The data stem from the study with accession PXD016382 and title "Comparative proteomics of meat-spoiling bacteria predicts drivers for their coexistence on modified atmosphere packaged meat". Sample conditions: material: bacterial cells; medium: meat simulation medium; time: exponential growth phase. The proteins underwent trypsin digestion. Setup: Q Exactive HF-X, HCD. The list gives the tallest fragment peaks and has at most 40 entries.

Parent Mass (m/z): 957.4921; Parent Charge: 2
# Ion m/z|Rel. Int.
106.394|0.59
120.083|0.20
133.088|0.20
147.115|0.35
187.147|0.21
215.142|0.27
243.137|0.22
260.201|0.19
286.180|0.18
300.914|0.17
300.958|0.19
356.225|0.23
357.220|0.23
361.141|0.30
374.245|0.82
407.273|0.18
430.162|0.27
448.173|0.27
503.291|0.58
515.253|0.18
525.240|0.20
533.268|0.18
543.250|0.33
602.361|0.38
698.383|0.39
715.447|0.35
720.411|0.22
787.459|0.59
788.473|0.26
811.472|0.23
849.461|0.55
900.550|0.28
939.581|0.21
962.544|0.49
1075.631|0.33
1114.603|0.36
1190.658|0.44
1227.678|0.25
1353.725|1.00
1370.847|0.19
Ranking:
1) TGSDSIYDLIENAQFIK (0.99)
Modifications: none
Calculated mass: 1912.9418 Da
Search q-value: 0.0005
Neutral mass: 1912.970 Da
Peptide ends: one end was not made by the enzyme
Marked peaks: 147.115 (y1), 260.201 (y2), 407.273 (y3), 720.411 (y6), 849.461 (y7), 962.544 (y8), 1075.631 (y9), 1190.658 (y10), 1353.725 (y11), 361.141 (b4), 448.173 (b5), 430.162 (b5-H2O), 543.250 (b6-H2O), 356.225 (LIE internal), 120.083 (Imm-F)